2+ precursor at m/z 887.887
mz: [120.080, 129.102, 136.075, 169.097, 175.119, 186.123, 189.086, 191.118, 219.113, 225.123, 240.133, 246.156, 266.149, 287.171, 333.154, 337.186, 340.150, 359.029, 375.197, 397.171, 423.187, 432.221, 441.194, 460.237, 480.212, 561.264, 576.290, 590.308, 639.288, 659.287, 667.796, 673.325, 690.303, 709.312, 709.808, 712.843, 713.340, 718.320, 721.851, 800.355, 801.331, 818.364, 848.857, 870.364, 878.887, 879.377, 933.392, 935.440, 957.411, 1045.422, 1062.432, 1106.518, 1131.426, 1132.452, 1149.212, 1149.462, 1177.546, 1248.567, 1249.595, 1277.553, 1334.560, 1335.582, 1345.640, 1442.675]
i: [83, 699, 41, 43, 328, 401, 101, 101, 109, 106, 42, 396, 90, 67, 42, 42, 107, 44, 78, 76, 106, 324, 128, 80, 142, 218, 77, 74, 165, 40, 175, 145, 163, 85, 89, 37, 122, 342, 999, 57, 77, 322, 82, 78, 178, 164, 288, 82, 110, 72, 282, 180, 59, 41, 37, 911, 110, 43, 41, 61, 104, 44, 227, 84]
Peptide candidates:
1. (pyro)-QLDTGKSEDQEEGEAR - 0.99
Mods: cyclisation to pyroglutamate on the N-terminus
Formula: C70H111N21O33
Monoisotopic mass: 1773.7653 Da
Backbone bonds with an ion: 14 of 15
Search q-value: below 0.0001
Protein: U5 small nuclear ribonucleoprotein 200 kDa helicase (Brr2, Q9VUV9)
Position in protein: 367-382
Organism: Drosophila melanogaster
Neutral mass: 1773.759 Da
Stretches of unproven order: Q1-L2
Peak assignments:
175.119,y(1)
186.123,GK internal
225.123,b(2)
246.156,y(2)
287.171,TGK internal
340.150,b(3)
375.197,y(3)
423.187,b(4)-H2O
432.221,y(4)
441.194,b(4)
480.212,b(5)-H2O
561.264,y(5)
639.288,y(11)^2
659.287,y(12)-NH3^2
667.796,y(12)^2
690.303,y(6)
709.312,y(13)-H2O^2
709.808,y(13)-NH3^2
713.340,b(7)
718.320,y(13)^2
800.355,y(7)-H2O
801.331,y(7)-NH3
818.364,y(7)
878.887,precursor-H2O^2
879.377,precursor-NH3^2
933.392,y(8)
957.411,b(9)
1045.422,y(9)-NH3
1062.432,y(9)
1132.452,y(10)-NH3
1149.462,y(10)
1277.553,y(11)
1334.560,y(12)

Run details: The sample comes from Drosophila melanogaster. Enzyme used for proteolysis: trypsin. Mass spectrometer: Q Exactive. Fragmentation method: HCD.